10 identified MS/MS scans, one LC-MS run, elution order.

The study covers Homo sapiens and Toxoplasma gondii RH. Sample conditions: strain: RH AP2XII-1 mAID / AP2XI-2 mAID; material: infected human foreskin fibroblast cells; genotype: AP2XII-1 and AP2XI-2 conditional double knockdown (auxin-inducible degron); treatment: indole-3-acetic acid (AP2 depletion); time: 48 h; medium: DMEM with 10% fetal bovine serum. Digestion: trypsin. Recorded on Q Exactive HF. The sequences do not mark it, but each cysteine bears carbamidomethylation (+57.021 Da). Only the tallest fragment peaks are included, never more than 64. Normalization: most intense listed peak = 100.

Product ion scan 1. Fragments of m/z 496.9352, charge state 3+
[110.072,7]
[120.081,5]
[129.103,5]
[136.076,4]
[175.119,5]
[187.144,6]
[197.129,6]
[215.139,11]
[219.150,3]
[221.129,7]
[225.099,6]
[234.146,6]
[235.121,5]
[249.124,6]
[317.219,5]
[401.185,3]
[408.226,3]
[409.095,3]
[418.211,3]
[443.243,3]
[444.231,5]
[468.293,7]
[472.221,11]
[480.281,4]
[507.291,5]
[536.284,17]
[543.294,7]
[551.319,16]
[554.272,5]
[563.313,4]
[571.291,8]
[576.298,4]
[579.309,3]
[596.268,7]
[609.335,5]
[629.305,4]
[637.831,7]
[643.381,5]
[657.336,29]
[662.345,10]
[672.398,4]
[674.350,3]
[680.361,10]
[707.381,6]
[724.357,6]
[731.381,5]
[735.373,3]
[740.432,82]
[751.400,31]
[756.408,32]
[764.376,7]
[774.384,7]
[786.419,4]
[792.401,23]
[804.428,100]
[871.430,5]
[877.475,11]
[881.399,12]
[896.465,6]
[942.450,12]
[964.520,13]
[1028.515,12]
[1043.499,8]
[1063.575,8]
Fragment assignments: y8 at 804.428; y8-CH4SO at 740.432; y10-CH4SO at 964.520; y10 at 1028.515; int(PGVM[Oxidation]A) at 472.221; b2 at 215.139; int(PGVM[Oxidation]AV) at 571.291; y12^2 at 637.831; Imm-H at 110.072; y2 at 234.146; a2 at 187.144; y7 at 707.381; b2-H2O at 197.129; Imm-F at 120.081; y7-CH4SO at 643.381; y1-H2O at 129.103; y8-H2O at 786.419; int(PGVM[Oxidation]) at 401.185
Peptide call: ITFVSHPGVM[Oxidation]AVSK
Match confidence: fairly high
Likely co-fragmented peptide: EIAEAYLGK (2+, m/z 497.27): y3 at 317.219; y4 at 480.281; y5 at 551.319; y6 at 680.361; y7 at 751.400

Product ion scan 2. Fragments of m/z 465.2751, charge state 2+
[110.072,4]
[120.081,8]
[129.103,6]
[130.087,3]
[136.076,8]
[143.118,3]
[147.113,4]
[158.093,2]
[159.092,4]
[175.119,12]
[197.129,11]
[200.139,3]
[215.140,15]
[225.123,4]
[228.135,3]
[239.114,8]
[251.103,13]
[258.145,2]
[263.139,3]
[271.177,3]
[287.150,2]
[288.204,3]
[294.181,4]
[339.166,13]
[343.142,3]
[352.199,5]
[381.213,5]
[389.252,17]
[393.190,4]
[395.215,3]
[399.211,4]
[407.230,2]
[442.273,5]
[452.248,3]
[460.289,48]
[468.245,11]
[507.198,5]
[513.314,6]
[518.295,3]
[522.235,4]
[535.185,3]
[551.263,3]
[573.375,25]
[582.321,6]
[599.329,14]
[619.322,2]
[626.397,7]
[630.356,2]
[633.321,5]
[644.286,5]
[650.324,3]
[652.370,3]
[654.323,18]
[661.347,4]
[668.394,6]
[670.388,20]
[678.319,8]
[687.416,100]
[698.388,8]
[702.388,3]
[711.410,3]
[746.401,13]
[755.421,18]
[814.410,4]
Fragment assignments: y6 at 687.416; y4 at 460.289; y5 at 573.375; y6-NH3 at 670.388; y3 at 389.252; a2 at 215.140; b3-H2O at 339.166; y1 at 175.119; b2-H2O at 225.123; y2-NH3 at 271.177; b4-H2O at 452.248; int(IN-CO) at 200.139; y2 at 288.204; int(IN) at 228.135; y1-NH3 at 158.093
Peptide call: EINLATLR
Match confidence: high

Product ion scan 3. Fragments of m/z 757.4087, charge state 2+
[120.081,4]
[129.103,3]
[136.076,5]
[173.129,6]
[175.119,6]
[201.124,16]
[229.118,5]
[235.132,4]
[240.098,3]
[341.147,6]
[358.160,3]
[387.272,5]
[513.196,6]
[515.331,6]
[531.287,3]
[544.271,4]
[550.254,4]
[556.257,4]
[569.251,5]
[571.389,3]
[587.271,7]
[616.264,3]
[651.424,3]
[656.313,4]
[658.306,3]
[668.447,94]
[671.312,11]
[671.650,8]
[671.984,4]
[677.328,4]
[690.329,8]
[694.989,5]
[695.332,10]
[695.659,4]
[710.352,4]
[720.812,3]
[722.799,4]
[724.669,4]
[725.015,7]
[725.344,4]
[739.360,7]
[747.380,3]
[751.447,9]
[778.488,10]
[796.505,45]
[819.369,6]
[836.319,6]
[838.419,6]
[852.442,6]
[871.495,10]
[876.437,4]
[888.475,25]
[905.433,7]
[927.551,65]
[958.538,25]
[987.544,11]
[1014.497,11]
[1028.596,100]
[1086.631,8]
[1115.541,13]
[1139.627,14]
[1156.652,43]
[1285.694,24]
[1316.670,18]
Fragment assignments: y9 at 1028.596; y6 at 668.447; y8 at 927.551; y7 at 796.505; y10 at 1156.652; y11 at 1285.694; a2 at 201.124; y10-NH3 at 1139.627; b5 at 587.271; y1 at 175.119; b5-H2O at 569.251; b2 at 229.118; y3 at 387.272; b3 at 358.160; y6-NH3 at 651.424; y5 at 571.389
Peptide call: DIEQTMQPALLVR
Match confidence: high

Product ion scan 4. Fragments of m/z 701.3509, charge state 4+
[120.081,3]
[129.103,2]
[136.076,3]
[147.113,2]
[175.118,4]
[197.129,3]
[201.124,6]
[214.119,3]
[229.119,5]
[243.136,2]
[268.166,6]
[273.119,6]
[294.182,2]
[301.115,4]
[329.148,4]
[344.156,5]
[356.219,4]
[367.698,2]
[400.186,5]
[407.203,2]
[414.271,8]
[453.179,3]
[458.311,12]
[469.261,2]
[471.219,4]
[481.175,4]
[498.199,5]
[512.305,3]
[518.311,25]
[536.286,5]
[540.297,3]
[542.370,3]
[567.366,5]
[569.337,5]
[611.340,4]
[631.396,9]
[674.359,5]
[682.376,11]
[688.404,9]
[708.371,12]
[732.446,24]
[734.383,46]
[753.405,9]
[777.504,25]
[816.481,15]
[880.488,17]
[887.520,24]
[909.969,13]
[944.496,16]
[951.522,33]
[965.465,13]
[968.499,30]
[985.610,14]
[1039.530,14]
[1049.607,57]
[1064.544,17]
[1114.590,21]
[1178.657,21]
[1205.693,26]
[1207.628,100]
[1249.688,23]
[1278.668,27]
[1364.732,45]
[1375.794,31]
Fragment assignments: y13 at 1207.628; y8 at 734.383; y10 at 968.499; y14 at 1278.668; y11 at 1039.530; y15^2 at 708.371; b3 at 273.119; y6 at 536.286; b4 at 344.156; b6-NH3 at 498.199; int(ADAA) at 329.148; int(NAD) at 301.115; Imm-F at 120.081; int(AAA) at 214.119; int(AFLH) at 469.261; y8^2 at 367.698; y1-H2O at 129.103; y1 at 147.113
Peptide call: TGNAGNADAAAAAAFLHAPAAPHPTGGAFGK
Match confidence: fairly high

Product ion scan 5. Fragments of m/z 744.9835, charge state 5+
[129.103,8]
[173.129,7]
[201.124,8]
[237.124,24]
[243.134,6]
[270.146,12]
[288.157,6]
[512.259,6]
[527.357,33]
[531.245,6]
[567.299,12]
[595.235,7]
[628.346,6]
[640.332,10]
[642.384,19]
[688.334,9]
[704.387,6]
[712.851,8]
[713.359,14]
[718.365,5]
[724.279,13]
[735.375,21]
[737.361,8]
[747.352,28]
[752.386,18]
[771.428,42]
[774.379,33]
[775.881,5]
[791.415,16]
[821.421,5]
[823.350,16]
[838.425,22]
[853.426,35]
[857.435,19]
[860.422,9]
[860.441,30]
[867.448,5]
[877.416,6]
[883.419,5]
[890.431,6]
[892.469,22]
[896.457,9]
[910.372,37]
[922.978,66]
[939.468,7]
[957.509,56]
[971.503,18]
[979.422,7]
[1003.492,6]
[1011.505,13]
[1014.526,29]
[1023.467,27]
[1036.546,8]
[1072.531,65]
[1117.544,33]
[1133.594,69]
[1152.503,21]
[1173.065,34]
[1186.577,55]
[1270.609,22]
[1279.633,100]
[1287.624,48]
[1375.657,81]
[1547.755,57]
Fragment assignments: y23^2 at 1279.633; y11-H2O at 1375.657; y13 at 1547.755; y7 at 910.372; y23^3 at 853.426; y21-NH3^2 at 1173.065; y13^2 at 774.379; y20^2 at 1117.544; y27^3 at 1014.526; y8 at 1023.467; a2 at 237.124; y23-H2O^2 at 1270.609; y14^2 at 838.425; y9 at 1152.503; y6 at 823.350; y5 at 724.279; int(STV-H2O) at 270.146; y11-H2O^2 at 688.334; y1-H2O at 129.103; y4 at 595.235; int(STV) at 288.157; int(LE) at 243.134
Peptide call: TYQSTVLELKPVQGGDESIKPGKLELSVECCQK
Match confidence: fairly high
Likely co-fragmented peptide: SLTNDWEDPLAVK (2+, m/z 744.37): b2 at 201.124; y5 at 527.357; b5 at 531.245; y6 at 642.384; y7 at 771.428; y8 at 957.509; y9 at 1072.531; y10 at 1186.577; y11 at 1287.624

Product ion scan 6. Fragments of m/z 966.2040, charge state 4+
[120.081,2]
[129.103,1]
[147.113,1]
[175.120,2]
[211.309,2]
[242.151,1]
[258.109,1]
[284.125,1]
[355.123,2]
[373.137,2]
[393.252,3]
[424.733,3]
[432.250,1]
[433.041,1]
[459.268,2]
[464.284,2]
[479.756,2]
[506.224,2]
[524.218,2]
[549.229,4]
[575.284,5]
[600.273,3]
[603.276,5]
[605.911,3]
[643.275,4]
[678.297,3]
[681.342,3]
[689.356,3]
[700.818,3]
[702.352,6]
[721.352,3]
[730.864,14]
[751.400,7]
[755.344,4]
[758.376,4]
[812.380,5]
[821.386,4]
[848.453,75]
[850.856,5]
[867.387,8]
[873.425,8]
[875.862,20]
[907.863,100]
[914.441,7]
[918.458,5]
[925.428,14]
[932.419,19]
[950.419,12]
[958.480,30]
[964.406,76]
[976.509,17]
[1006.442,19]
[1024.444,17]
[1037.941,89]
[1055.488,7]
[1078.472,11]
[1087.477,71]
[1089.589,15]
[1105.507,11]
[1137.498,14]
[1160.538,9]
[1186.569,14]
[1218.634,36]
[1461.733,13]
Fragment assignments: b17^2 at 907.863; b19^2 at 1037.941; b18^2 at 964.406; y8 at 848.453; b20^2 at 1087.477; y11 at 1218.634; y9 at 976.509; y10 at 1089.589; y13 at 1461.733; b20-H2O^2 at 1078.472; y7 at 751.400; int(PGETAF) at 603.276; b18^3 at 643.275; y8^2 at 424.733; y3 at 393.252; y4 at 464.284; Imm-F at 120.081; b5 at 524.218; y9-H2O^2 at 479.756; int(DQE-H2O) at 355.123; int(DQE) at 373.137; int(PGE) at 284.125; y1-H2O at 129.103; int(QE) at 258.109; y1 at 147.113; int(IQ) at 242.151
Peptide call: AM[Oxidation]YAAHGHYHEGDSGVDLFVVQDQEIQPGETAFVK
Match confidence: fairly high

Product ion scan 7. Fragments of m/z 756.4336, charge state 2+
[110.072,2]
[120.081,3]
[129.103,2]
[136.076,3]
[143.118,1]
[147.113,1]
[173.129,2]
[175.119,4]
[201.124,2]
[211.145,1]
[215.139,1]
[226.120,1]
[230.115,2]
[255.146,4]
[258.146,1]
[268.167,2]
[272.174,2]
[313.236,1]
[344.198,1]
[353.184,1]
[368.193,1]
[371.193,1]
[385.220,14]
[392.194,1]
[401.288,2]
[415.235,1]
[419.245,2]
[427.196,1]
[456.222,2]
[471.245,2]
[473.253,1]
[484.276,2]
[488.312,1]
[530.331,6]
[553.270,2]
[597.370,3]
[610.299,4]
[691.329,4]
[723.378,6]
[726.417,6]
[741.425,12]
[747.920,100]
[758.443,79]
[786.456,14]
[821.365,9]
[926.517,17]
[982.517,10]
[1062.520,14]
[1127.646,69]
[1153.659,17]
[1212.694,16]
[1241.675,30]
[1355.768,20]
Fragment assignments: parent-NH3^2 at 747.920; y10 at 1127.646; y12 at 1355.768; b8 at 926.517; b10 at 1153.659; b3 at 385.220; y7 at 786.456; b6 at 726.417; y1 at 175.119; y2-NH3 at 255.146; b5 at 597.370; y2 at 272.174; int(SI) at 201.124; int(SI-CO) at 173.129; y4-NH3 at 456.222; b3-NH3 at 368.193; y4 at 473.253
Peptide call: RLDLVESILNSPR
Match confidence: high

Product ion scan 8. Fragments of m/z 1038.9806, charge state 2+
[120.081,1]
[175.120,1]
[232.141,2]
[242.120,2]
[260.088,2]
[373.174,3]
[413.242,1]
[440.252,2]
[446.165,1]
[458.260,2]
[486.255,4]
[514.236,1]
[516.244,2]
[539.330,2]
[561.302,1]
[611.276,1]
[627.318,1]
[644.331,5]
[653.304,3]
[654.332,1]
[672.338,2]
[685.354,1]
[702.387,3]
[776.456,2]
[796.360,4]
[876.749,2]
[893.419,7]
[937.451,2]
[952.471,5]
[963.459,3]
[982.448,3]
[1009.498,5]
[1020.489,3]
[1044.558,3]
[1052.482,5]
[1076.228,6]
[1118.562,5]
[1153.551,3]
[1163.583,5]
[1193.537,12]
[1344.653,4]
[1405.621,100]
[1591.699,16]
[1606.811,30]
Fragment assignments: y12 at 1405.621; y13 at 1591.699; y10 at 1193.537; y8 at 893.419; b5 at 486.255; y13^2 at 796.360; b4 at 373.174; b6 at 672.338; b3 at 260.088; y2 at 232.141; a5 at 458.260; y5 at 561.302; y1 at 175.120; b6-H2O at 654.332
Peptide call: SGDLLWPDNWTACTIDGR
Match confidence: high

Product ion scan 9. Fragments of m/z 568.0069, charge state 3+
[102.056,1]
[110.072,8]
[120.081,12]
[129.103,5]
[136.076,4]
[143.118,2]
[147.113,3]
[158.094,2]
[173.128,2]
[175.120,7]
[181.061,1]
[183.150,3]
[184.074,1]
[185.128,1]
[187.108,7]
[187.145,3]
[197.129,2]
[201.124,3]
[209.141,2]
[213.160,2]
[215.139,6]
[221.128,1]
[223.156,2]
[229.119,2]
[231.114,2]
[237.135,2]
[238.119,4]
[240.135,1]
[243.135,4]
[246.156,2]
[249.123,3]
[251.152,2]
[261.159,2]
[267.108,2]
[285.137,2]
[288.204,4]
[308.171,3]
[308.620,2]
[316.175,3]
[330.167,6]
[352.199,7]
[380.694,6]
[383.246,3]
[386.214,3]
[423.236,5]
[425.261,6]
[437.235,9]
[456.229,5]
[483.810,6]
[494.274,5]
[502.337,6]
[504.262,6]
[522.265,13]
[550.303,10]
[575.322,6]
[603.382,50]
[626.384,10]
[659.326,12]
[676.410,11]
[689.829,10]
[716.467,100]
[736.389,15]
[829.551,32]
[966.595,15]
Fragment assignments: y6 at 716.467; y5 at 603.382; y7 at 829.551; y8 at 966.595; b7 at 736.389; y11^2 at 626.384; b8^2 at 437.235; Imm-H at 110.072; y1 at 175.120; b3 at 352.199; y4 at 502.337; b2 at 215.139; y8^2 at 483.810; y2 at 288.204; a2 at 187.145; int(LD-CO) at 201.124; b2-H2O at 197.129; int(HV-CO) at 209.141; int(HL-CO) at 223.156; int(HV) at 237.135; int(HL) at 251.152; y1-NH3 at 158.094; int(LD) at 229.119
Peptide call: ITHVGLDHLLTTLIR
Match confidence: high

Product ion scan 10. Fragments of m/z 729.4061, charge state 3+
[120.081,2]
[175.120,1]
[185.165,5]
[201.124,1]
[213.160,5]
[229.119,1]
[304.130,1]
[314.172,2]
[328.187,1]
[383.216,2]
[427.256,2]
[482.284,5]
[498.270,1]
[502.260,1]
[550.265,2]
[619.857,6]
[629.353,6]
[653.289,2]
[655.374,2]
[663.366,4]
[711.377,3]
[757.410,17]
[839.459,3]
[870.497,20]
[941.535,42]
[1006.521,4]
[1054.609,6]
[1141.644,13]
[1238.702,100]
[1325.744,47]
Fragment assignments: y11 at 1238.702; y12 at 1325.744; y8 at 941.535; y7 at 870.497; y6 at 757.410; y10 at 1141.644; y9 at 1054.609; y5 at 629.353; y11^2 at 619.857; a2 at 185.165; y4 at 482.284; b2 at 213.160; y12^2 at 663.366; y3 at 383.216; Imm-F at 120.081; b4 at 427.256; int(VVD) at 314.172; y1 at 175.120; int(LS) at 201.124; int(VDL) at 328.187; int(DL) at 229.119
Peptide call: IVVDLSSFSPSIALQFVHAR
Match confidence: high